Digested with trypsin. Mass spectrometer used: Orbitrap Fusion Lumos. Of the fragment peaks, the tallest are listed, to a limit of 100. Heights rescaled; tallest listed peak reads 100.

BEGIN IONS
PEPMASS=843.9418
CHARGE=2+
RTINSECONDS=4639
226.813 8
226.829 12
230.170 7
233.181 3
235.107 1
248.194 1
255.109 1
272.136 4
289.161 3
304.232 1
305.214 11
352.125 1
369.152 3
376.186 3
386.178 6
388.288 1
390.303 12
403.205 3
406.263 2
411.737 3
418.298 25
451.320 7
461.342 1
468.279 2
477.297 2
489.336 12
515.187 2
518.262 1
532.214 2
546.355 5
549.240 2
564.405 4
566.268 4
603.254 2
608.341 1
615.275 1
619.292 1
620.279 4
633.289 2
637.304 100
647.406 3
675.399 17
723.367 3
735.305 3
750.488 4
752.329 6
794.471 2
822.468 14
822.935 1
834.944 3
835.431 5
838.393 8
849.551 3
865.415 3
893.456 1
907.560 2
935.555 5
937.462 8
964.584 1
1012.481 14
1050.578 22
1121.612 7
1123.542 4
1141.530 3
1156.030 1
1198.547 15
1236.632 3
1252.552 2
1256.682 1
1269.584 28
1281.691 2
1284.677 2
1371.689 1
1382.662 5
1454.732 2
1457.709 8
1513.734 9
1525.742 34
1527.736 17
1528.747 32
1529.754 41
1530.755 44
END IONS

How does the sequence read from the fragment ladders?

Neutral precursor mass: 1685.869 Da, from m/z 843.9418 at charge 2+.

y ions in order from the C-terminus, measured from water plus a proton (19.018):
y2 289.161: +270.143 = a mass that would fit N + R
y3 403.205: +114.044 = N
y4 566.268: +163.063 = Y
y5 637.304: +71.036 = A
y6 752.329: +115.025 = D
y7 865.415: +113.086 = L/I
y8 1012.481: +147.066 = F
y9 1141.530: +129.049 = E
y10 1198.547: +57.017 = G
y11 1269.584: +71.037 = A
MH+ - last y ion: 417.29 = L/I with the terminal +304.21

b ladder as read from the N-terminus, with a proton (1.007) as the base:
b1 418.298: +417.291 = L/I with the terminal +304.21
b2 489.336: +71.038 = A
b3 546.355: +57.019 = G
b4 675.399: +129.044 = E
b5 822.468: +147.069 = F
b6 935.555: +113.087 = L/I
b7 1050.578: +115.023 = D
b8 1121.612: +71.034 = A
b9 1284.677: +163.065 = Y
MH+ minus water minus the last b ion: 384.19 = a stretch that the mass alone does not identify

So far the sequence reads [+304.2071]-LAGEFLDAYN[270.143], with masses in place of the unread parts. Any L could be I.

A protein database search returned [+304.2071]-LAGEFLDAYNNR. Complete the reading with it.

270.143: NR, 270.144 by calculation
The whole peptide comes to 1685.870 Da, against 1685.869 measured.

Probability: 0.99
Fragment matches:
- int(AY), 235.107
- y2-17, 272.136
- y2, 289.161
- whole tag, 305.214
- int(FLD), 376.186
- y3-17, 386.178
- a1, 390.303
- y3, 403.205
- b1, 418.298
- a2, 461.342
- b2, 489.336
- b3, 546.355
- y4-17, 549.240
- y4, 566.268
- y5-17, 620.279
- y5, 637.304
- a4, 647.406
- b4, 675.399
- y6-17, 735.305
- y6, 752.329
- a5, 794.471
- b5, 822.468
- parent-17(2+), 835.431
- y7, 865.415
- a6, 907.560
- b6, 935.555
- y8, 1012.481
- b7, 1050.578
- b8, 1121.612
- y9, 1141.530
- y10, 1198.547
- y11-17, 1252.552
- a9, 1256.682
- y11, 1269.584
- b9, 1284.677